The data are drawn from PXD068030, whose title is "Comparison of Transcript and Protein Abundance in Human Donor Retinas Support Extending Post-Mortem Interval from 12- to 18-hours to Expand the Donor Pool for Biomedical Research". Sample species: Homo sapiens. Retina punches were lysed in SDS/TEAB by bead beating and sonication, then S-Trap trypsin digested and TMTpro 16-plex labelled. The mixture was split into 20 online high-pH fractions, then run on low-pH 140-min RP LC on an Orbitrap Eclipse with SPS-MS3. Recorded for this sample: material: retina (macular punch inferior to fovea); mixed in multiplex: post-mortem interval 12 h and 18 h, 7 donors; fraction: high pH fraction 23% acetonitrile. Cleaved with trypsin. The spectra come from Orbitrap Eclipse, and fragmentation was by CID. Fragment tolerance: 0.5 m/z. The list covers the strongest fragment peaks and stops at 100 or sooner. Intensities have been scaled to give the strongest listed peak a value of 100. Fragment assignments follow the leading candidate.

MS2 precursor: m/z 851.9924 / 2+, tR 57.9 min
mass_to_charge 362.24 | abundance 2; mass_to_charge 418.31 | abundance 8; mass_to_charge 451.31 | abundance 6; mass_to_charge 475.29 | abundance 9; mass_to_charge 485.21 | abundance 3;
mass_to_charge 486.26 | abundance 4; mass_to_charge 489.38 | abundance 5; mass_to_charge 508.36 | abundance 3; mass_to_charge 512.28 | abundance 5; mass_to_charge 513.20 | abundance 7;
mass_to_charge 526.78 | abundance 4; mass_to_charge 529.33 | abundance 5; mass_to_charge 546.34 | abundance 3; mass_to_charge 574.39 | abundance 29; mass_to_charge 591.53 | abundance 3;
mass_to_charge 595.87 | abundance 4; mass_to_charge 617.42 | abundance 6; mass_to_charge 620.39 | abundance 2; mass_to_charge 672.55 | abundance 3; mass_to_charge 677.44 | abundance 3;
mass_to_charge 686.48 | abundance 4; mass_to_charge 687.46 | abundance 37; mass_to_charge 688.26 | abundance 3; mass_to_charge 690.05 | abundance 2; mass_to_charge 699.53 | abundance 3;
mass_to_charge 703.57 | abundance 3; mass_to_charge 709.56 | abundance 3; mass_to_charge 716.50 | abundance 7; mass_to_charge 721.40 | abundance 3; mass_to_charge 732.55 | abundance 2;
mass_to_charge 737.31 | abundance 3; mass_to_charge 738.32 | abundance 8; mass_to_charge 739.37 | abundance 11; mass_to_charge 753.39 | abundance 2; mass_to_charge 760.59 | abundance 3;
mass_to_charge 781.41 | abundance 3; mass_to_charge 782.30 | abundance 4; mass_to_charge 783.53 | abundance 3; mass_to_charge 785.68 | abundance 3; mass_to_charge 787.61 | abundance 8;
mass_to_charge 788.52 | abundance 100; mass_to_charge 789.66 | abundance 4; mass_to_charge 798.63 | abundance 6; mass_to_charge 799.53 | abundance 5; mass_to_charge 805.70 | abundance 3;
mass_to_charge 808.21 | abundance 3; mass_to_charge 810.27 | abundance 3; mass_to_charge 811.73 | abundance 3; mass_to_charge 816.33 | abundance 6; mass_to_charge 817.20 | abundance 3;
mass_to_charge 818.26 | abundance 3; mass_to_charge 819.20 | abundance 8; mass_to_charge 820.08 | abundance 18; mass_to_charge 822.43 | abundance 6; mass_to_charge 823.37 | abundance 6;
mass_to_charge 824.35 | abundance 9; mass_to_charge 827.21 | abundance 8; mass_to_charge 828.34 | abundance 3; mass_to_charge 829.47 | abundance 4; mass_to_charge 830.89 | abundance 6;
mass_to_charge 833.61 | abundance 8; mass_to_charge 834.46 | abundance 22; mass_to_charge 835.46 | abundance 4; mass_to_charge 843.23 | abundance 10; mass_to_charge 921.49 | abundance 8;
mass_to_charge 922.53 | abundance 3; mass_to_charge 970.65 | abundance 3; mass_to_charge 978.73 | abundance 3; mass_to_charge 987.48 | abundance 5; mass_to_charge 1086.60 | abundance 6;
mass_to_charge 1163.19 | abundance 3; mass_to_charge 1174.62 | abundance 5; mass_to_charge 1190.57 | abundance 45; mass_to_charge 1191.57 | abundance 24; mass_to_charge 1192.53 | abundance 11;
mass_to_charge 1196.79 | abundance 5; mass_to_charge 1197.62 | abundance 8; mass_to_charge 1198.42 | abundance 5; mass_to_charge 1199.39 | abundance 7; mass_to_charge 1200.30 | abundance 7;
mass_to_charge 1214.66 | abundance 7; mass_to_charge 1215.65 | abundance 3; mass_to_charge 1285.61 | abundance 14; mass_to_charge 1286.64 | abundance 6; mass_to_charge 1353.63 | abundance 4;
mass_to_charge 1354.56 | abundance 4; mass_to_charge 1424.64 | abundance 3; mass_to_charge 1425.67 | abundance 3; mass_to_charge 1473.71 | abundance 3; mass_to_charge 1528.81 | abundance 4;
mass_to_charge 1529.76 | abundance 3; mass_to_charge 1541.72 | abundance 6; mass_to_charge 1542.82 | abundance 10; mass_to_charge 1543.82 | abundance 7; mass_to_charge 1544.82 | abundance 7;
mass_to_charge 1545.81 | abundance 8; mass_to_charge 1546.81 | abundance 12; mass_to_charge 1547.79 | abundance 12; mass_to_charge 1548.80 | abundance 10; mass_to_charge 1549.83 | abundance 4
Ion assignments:
y4 529.33
y8 987.48
y9 +V 1086.60
y10 +Q 1214.66
y11 +A 1285.61
b1 +[+304.2071]-L 418.31
b2 +A 489.38
b3 +Q 617.42
b4 +V 716.50
b8 1174.62
b11 +QLL 1528.81
y4-NH3 512.28
y10-NH3 1197.62
b4-NH3 699.53
precursor-H2O++ 843.23
y10-NH3 M+1 1198.42
y10 M+1 1215.65
y11 M+1 1286.64
b11 M+1 1529.76
Top candidate: [+304.2071]-LAQVQNSEQLLR (fair)
Neutral mass: 1701.970 Da